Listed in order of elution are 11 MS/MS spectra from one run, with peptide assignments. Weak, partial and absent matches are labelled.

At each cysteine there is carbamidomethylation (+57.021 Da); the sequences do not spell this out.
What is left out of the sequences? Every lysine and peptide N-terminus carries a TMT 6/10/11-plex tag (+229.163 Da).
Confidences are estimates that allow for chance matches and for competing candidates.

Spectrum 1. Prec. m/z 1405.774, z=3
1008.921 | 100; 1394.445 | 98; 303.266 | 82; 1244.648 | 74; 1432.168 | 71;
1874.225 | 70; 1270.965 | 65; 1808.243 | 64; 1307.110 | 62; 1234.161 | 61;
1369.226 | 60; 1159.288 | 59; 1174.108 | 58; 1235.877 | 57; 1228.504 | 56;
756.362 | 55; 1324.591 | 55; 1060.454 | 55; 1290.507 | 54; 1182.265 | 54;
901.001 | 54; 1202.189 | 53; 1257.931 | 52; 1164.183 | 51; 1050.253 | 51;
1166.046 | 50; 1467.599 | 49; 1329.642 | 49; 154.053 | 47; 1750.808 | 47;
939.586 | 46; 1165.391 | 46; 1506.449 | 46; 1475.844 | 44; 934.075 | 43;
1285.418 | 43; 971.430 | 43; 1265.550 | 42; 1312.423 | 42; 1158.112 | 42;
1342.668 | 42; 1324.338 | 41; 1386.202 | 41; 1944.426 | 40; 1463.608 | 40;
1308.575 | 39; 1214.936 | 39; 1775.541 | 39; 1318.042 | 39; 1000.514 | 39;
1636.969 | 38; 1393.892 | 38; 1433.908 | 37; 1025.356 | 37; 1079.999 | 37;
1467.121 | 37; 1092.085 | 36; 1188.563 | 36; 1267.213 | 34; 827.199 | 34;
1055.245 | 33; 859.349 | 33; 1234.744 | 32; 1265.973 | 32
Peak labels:
* 1188.563 = y9
* 1234.744 = b17++
Ranking:
  KSLHKGYTVGPDASIILGQEQDSYGGDFDAK picked at isotope +2: 55%

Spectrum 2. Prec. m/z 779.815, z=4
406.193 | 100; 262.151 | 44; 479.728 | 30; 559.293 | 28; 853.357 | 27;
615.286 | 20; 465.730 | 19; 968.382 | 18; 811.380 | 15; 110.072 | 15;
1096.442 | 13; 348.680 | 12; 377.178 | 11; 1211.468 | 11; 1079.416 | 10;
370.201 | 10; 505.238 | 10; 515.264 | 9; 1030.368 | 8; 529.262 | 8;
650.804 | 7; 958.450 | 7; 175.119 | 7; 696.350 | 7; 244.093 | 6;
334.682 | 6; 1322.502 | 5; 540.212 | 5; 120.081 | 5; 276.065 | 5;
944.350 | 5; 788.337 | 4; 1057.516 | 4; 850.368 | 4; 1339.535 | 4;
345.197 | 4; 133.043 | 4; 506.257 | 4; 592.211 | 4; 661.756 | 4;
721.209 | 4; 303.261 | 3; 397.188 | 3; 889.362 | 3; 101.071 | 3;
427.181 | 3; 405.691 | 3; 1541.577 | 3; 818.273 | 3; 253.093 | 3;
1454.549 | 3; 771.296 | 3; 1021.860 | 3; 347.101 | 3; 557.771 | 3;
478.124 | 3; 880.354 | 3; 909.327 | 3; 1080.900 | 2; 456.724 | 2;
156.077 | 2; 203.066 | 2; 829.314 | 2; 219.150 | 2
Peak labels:
* 101.071 = imm Q
* 110.072 = imm H
* 120.081 = imm F
* 133.043 = imm C(cam)
* 175.119 = y1
* 203.066 = internal DS
* 244.093 = internal DQ
* 253.093 = internal DH
* 262.151 = y2
* 276.065 = internal CD
* 345.197 = b1
* 347.101 = internal DAC
* 348.680 = b4++
* 377.178 = y3
* 397.188 = b5-H2O++
* 406.193 = b5++
* 427.181 = y8++
* 478.124 = internal CDSD
* 479.728 = b6++
* 505.238 = y4
* 529.262 = b7++
* 540.212 = y10-NH3++
* 557.771 = b8++
* 559.293 = b3
* 615.286 = b9++
* 650.804 = b10++
* 661.756 = y12-NH3++
* 696.350 = b4
* 771.296 = y14++
* 788.337 = b12++
* 811.380 = b5
* 853.357 = y8
* 880.354 = b14-H2O++
* 889.362 = b14++
* 944.350 = y17++
* 958.450 = b6
* 968.382 = y9
* 1021.860 = y19-NH3++
* 1030.368 = y19++
* 1057.516 = b7
* 1079.416 = y10-NH3
* 1096.442 = y10
* 1211.468 = y11
* 1322.502 = y12-NH3
* 1339.535 = y12
* 1454.549 = y13
* 1541.577 = y14
Ranking:
  DVDHDFVGDACDSDQDQDGD[Dehydrated]GHQDSR: 85%
Theoretical neutral mass: 3115.2285 Da
Backbone bonds with an ion: 20 of 25

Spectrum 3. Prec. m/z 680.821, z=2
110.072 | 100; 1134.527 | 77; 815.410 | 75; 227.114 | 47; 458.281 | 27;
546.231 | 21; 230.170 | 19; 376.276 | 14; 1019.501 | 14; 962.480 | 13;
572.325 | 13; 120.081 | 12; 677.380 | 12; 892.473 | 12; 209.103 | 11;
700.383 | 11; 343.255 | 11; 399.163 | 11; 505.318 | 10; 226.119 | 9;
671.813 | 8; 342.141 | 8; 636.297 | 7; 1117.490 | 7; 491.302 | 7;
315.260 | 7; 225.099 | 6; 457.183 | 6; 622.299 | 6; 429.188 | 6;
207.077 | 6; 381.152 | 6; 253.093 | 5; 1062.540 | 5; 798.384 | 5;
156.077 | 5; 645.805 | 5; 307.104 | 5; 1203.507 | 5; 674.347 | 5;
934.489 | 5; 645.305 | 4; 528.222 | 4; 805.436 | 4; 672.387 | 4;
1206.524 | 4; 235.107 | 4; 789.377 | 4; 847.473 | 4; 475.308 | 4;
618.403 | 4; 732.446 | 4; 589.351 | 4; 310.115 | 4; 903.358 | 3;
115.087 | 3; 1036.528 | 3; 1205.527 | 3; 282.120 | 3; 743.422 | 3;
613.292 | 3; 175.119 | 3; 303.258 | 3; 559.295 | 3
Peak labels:
* 110.072 = imm H
* 120.081 = imm F
* 209.103 = y2-H2O
* 225.099 = internal DH-CO
* 227.114 = y2
* 230.170 = tag ion
* 253.093 = internal DH
* 310.115 = internal GDH
* 315.260 = a1
* 342.141 = y3
* 343.255 = b1
* 381.152 = y4-H2O
* 399.163 = y4
* 457.183 = internal FGDH
* 458.281 = b2
* 528.222 = y5-H2O
* 546.231 = y5
* 572.325 = b3
* 636.297 = b9++
* 671.813 = precursor-H2O++
* 672.387 = a4
* 700.383 = b4
* 798.384 = b5-NH3
* 815.410 = b5
* 903.358 = y8
* 934.489 = a6
* 962.480 = b6
* 1019.501 = b7
* 1134.527 = b8
Ranking:
  LDNQDFGDHA: 99%
Theoretical neutral mass: 1359.6258 Da
Backbone bonds with an ion: 9 of 9
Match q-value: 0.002
Species: Mus musculus

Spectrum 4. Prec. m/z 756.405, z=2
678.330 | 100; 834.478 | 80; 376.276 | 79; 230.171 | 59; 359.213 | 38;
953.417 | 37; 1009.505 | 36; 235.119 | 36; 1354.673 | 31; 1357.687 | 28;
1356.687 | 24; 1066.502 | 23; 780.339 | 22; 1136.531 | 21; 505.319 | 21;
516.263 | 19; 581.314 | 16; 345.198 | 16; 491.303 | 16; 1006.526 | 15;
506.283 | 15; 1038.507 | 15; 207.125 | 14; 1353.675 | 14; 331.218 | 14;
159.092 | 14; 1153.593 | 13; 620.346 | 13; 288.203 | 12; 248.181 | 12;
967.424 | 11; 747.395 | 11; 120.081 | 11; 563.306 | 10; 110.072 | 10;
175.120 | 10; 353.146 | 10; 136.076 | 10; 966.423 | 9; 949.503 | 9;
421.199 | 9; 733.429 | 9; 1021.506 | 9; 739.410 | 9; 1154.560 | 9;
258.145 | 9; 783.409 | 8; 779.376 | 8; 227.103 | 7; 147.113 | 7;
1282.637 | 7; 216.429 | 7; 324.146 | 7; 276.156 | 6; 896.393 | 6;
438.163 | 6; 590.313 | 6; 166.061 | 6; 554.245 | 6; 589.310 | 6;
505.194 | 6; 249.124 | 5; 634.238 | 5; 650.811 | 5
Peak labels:
* 120.081 = imm F
* 230.171 = tag ion
* 331.218 = a1
* 359.213 = b1
* 376.276 = y1
* 491.303 = y2
* 506.283 = b2
* 563.306 = b3
* 620.346 = y3
* 678.330 = b4
* 733.429 = y4
* 747.395 = precursor-H2O++
* 779.376 = b5
* 834.478 = y5
* 949.503 = y6
* 1006.526 = y7
* 1021.506 = b7
* 1136.531 = b8
* 1153.593 = y8
Ranking:
  EFGN[Deamidated]TLEDK: 99%
Theoretical neutral mass: 1510.7921 Da
Backbone bonds with an ion: 8 of 8
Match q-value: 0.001
Species: Mus musculus

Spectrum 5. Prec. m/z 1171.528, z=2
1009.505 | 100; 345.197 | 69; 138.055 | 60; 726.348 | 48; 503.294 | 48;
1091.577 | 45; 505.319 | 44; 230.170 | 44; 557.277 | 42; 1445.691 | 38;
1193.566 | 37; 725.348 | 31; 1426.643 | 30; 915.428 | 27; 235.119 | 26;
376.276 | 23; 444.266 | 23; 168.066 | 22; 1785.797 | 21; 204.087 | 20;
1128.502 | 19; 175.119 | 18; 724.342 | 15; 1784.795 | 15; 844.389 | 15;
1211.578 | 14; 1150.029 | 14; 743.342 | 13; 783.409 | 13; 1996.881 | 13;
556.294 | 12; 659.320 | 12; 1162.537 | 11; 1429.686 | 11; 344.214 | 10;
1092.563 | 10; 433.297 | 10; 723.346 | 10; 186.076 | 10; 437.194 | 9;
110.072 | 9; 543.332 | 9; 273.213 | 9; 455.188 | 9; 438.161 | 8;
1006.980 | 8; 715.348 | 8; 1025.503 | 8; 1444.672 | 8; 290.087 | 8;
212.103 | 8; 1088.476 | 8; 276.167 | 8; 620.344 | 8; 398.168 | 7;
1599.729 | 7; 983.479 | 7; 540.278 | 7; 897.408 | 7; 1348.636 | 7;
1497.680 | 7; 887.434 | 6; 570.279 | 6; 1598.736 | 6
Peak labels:
* 175.119 = y1
* 230.170 = tag ion
* 345.197 = b1
* 503.294 = y4
* 557.277 = b3
* 715.348 = a5
* 743.342 = b5
* 844.389 = b6
* 887.434 = a7
* 897.408 = b7-H2O
* 915.428 = b7
* 983.479 = y8
* 1426.643 = y11
* 1497.680 = y12
* 1598.736 = y13
* 1599.729 = y13 isotope
* 1784.795 = y15
* 1785.797 = y15 isotope
* 1996.881 = y17
Ranking:
  N[Deamidated]PDGETAPWCYTTDSQLR picked at isotope +1: 85%
Theoretical neutral mass: 2340.0531 Da
Backbone bonds with an ion: 8 of 17
Species: Mus musculus

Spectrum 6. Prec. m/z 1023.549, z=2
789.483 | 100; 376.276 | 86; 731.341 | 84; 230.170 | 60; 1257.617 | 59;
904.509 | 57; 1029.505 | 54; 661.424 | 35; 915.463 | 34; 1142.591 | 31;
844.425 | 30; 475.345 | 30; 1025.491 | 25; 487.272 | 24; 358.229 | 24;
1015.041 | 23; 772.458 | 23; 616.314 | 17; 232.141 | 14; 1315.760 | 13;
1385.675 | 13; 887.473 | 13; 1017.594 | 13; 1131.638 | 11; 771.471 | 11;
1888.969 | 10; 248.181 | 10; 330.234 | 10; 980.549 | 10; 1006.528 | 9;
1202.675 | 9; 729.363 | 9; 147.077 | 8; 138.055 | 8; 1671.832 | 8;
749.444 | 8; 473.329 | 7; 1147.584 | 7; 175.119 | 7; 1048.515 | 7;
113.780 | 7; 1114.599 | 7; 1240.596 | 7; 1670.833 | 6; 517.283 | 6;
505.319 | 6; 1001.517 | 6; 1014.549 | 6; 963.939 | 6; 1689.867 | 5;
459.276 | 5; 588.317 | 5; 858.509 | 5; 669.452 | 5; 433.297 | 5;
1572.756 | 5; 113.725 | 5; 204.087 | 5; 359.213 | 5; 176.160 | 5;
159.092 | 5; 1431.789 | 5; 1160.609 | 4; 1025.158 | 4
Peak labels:
* 159.092 = imm W
* 230.170 = tag ion
* 330.234 = a1
* 358.229 = b1
* 376.276 = y1
* 459.276 = a2
* 475.345 = y2
* 487.272 = b2
* 588.317 = a3
* 616.314 = b3
* 661.424 = y3
* 731.341 = b4
* 771.471 = y4-H2O
* 772.458 = y4-NH3
* 789.483 = y4
* 844.425 = b5
* 887.473 = a6
* 904.509 = y5
* 915.463 = b6
* 1001.517 = a7
* 1014.549 = precursor-H2O++
* 1015.041 = precursor-NH3++
* 1017.594 = y6
* 1029.505 = b7
* 1114.599 = a8
* 1131.638 = y7
* 1142.591 = b8
* 1202.675 = y8
* 1240.596 = b9-NH3
* 1257.617 = b9
* 1315.760 = y9
* 1385.675 = b10
* 1670.833 = b12
* 1671.832 = y12-NH3
Ranking:
  QEEDLANIN[Deamidated]QWVK: 99%
Theoretical neutral mass: 2045.0835 Da
Backbone bonds with an ion: 12 of 12
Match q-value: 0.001
Species: Mus musculus

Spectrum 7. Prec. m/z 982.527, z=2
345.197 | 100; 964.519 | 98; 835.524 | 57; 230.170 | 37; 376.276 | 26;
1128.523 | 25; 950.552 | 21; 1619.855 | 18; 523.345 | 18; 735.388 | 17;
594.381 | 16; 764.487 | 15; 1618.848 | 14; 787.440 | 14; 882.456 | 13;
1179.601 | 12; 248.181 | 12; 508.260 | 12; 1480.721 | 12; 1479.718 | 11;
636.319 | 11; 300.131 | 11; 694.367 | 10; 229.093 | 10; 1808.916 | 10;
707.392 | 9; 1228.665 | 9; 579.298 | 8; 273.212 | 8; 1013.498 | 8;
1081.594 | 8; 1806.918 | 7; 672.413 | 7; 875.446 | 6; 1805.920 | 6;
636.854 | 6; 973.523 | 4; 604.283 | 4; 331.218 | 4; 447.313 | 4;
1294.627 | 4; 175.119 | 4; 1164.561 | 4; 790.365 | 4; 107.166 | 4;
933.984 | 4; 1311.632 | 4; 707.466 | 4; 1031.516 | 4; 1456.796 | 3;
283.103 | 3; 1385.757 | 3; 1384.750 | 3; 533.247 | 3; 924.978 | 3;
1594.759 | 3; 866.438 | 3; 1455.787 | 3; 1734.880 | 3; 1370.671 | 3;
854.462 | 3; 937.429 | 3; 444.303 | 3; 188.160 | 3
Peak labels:
* 230.170 = tag ion
* 345.197 = b1
* 376.276 = y1
* 508.260 = b2
* 523.345 = y2
* 579.298 = b3
* 594.381 = y3
* 636.319 = b4
* 707.392 = a5
* 707.466 = y4
* 735.388 = b5
* 764.487 = y5
* 835.524 = y6
* 854.462 = a6
* 882.456 = b6
* 950.552 = y7
* 1013.498 = b7
* 1081.594 = y8
* 1128.523 = b8
* 1228.665 = y9
* 1384.750 = y11
* 1385.757 = y11 isotope
* 1455.787 = y12
* 1456.796 = y12 isotope
* 1618.848 = y13
* 1619.855 = y13 isotope
Ranking:
  N[Deamidated]YAGVFMDAGLAFK picked at isotope +1: 90%
Theoretical neutral mass: 1962.0327 Da
Backbone bonds with an ion: 13 of 13
Species: Mus musculus

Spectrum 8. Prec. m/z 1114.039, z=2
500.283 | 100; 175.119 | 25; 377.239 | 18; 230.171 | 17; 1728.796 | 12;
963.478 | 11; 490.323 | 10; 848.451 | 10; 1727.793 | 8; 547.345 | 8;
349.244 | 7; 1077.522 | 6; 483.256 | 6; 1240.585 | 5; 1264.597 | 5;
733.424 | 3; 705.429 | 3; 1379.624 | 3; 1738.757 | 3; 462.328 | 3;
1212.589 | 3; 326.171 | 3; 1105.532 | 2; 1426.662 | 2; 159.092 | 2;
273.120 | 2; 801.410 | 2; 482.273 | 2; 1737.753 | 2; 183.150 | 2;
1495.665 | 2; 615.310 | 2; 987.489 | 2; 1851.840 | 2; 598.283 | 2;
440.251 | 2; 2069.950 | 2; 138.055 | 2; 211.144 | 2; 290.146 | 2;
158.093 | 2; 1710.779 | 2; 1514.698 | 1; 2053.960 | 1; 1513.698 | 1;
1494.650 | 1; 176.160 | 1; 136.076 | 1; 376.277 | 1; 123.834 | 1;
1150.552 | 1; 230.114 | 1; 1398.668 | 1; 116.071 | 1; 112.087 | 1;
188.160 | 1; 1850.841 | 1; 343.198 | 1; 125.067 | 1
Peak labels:
* 112.087 = imm R-NH3
* 136.076 = imm Y
* 158.093 = y1-NH3
* 159.092 = imm W
* 175.119 = y1
* 183.150 = internal PL-CO
* 211.144 = internal PL
* 230.171 = tag ion
* 273.120 = y2-NH3
* 290.146 = y2
* 326.171 = internal DPL
* 349.244 = a1
* 377.239 = b1
* 462.328 = a2
* 482.273 = y4-H2O
* 483.256 = y4-NH3
* 490.323 = b2
* 500.283 = y4
* 547.345 = b3
* 598.283 = y5-NH3
* 615.310 = y5
* 705.429 = a4
* 733.424 = b4
* 801.410 = y7
* 848.451 = b5
* 963.478 = b6
* 987.489 = y8
* 1077.522 = b7
* 1105.532 = precursor-NH3++
* 1150.552 = y9
* 1212.589 = a8
* 1240.585 = b8
* 1264.597 = y10
* 1379.624 = y11
* 1398.668 = a9
* 1426.662 = b9
* 1494.650 = y12
* 1495.665 = y12 isotope
* 1513.698 = b10
* 1514.698 = b10 isotope
* 1710.779 = b12-NH3
* 1727.793 = b12
* 1728.796 = b12 isotope
* 1737.753 = y14
* 1738.757 = y14 isotope
* 1850.841 = y15
* 1851.840 = y15 isotope
Ranking:
  FLGWDDNYWSVDPLDR: 99%
Theoretical neutral mass: 2226.0585 Da
Backbone bonds with an ion: 14 of 15
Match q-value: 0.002

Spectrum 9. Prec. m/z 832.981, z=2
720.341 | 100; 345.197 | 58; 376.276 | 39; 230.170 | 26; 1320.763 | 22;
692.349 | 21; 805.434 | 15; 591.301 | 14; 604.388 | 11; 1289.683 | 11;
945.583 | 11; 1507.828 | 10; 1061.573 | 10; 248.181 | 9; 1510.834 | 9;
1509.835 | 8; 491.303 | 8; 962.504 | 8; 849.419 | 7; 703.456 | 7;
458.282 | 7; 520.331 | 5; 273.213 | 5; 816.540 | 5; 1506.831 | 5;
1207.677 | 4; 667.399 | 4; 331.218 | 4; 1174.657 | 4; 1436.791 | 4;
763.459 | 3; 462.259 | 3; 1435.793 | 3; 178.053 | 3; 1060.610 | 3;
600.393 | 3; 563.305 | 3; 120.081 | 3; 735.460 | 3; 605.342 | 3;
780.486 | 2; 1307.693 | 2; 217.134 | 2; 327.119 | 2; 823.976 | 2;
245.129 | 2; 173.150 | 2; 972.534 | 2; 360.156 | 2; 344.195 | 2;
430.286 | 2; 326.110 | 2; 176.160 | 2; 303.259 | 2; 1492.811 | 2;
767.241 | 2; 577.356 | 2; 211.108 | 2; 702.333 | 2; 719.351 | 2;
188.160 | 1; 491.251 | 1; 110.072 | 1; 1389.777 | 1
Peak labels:
* 120.081 = imm F
* 230.170 = tag ion
* 345.197 = b1
* 376.276 = y1
* 430.286 = a2
* 458.282 = b2
* 491.303 = y2
* 577.356 = a3
* 604.388 = y3
* 703.456 = y4
* 816.540 = y5
* 823.976 = precursor-H2O++
* 849.419 = b5
* 945.583 = y6
* 962.504 = b6
* 1060.610 = y7
* 1061.573 = b7
* 1174.657 = b8
* 1207.677 = y8
* 1289.683 = b9
* 1320.763 = y9
Ranking:
  N[Deamidated]LFDELVLDK: 99%
Theoretical neutral mass: 1663.9438 Da
Backbone bonds with an ion: 9 of 9
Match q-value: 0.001
Species: Mus musculus

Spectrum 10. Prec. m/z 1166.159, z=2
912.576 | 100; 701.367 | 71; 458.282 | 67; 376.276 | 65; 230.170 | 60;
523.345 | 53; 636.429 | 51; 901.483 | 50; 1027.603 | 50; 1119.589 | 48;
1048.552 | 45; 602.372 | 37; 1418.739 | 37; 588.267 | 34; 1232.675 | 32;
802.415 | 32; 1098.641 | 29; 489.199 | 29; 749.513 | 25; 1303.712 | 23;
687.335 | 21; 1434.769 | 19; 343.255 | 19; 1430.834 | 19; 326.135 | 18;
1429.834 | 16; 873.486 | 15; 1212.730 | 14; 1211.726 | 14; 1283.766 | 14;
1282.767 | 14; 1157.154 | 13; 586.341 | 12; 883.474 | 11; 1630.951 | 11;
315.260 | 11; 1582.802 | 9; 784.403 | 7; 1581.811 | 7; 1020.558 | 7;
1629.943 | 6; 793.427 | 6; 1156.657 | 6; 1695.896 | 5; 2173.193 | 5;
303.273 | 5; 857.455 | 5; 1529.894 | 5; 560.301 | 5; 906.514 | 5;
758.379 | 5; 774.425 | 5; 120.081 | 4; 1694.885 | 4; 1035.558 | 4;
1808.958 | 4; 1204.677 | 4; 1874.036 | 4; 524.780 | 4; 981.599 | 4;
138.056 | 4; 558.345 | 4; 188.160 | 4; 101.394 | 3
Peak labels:
* 120.081 = imm F
* 230.170 = tag ion
* 315.260 = a1
* 343.255 = b1
* 376.276 = y1
* 458.282 = b2
* 523.345 = y2
* 558.345 = a3
* 586.341 = b3
* 636.429 = y3
* 701.367 = b4
* 749.513 = y4
* 774.425 = a5
* 784.403 = b5-H2O
* 802.415 = b5
* 873.486 = a6
* 883.474 = b6-H2O
* 901.483 = b6
* 912.576 = y5
* 1020.558 = a7
* 1027.603 = y6
* 1048.552 = b7
* 1098.641 = y7
* 1119.589 = b8
* 1156.657 = precursor-H2O++
* 1157.154 = precursor-NH3++
* 1204.677 = a9
* 1211.726 = y8
* 1212.730 = y8 isotope
* 1232.675 = b9
* 1282.767 = y9
* 1283.766 = y9 isotope
* 1303.712 = b10
* 1418.739 = b11
* 1429.834 = y10
* 1430.834 = y10 isotope
* 1581.811 = b12
* 1582.802 = b12 isotope
* 1629.943 = y12
* 1630.951 = y12 isotope
* 1694.885 = b13
* 1695.896 = b13 isotope
Ranking:
  LDQDTVFALAN[Deamidated]YILFK picked at isotope +1: 90%
Theoretical neutral mass: 2329.2975 Da
Backbone bonds with an ion: 15 of 15

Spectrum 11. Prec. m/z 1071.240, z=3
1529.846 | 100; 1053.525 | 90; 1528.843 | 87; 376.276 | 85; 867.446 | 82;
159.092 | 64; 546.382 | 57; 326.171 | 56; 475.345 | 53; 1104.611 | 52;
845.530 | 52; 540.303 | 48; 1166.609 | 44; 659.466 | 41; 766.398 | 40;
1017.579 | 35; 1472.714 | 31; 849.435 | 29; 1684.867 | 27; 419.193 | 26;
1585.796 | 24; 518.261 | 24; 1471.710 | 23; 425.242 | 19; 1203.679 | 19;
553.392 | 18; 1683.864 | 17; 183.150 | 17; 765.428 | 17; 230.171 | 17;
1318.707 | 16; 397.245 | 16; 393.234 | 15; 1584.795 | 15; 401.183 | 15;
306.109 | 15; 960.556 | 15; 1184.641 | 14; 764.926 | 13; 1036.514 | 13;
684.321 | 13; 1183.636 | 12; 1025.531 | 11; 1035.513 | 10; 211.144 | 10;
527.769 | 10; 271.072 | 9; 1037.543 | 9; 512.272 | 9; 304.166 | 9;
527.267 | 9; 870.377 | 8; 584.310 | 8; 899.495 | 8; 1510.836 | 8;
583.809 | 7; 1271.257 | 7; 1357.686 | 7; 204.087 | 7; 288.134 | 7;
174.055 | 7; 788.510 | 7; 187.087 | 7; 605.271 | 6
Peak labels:
* 159.092 = imm W
* 183.150 = internal PL-CO
* 211.144 = internal PL
* 230.171 = tag ion
* 288.134 = internal TW
* 304.166 = internal IW[Trp->Kynurenin]
* 306.109 = internal W[Trp->Kynurenin]D
* 326.171 = internal PLD
* 376.276 = y1
* 393.234 = b1
* 419.193 = internal IW[Trp->Kynurenin]D
* 425.242 = internal DLVP
* 475.345 = y2
* 512.272 = internal PLDVS
* 518.261 = internal W[Trp->Kynurenin]DLV
* 540.303 = b2
* 546.382 = y3
* 605.271 = internal WIW[Trp->Kynurenin]D
* 659.466 = y4
* 764.926 = y13++
* 765.428 = y13++ isotope
* 766.398 = b4
* 788.510 = y5
* 845.530 = y6
* 849.435 = b5-H2O
* 867.446 = b5
* 960.556 = y7
* 1017.579 = y8
* 1025.531 = a6
* 1035.513 = b6-H2O
* 1036.514 = b6-H2O isotope
* 1053.525 = b6
* 1104.611 = y9
* 1166.609 = b7
* 1203.679 = y10
* 1318.707 = y11
* 1471.710 = b9
* 1472.714 = b9 isotope
* 1510.836 = y13-H2O
* 1528.843 = y13
* 1529.846 = y13 isotope
* 1584.795 = b10
* 1585.796 = b10 isotope
* 1683.864 = b11
* 1684.867 = b11 isotope
Ranking:
  YFPETWIW[Trp->Kynurenin]DLVPLDVSGDGELAVK: 90%
Theoretical neutral mass: 3210.6895 Da
Backbone bonds with an ion: 20 of 23
Species: Mus musculus

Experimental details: The sample comes from Mus musculus. Plasma depleted of albumin, transferrin and IgG, TMT 10-plex labelled, peptides fractionated by HiRIEF (IPG 3-10), then LC-MS/MS on Q Exactive HF. The protein sample was treated with trypsin for digestion. Fragmentation by HCD; spectra measured on Q Exactive HF.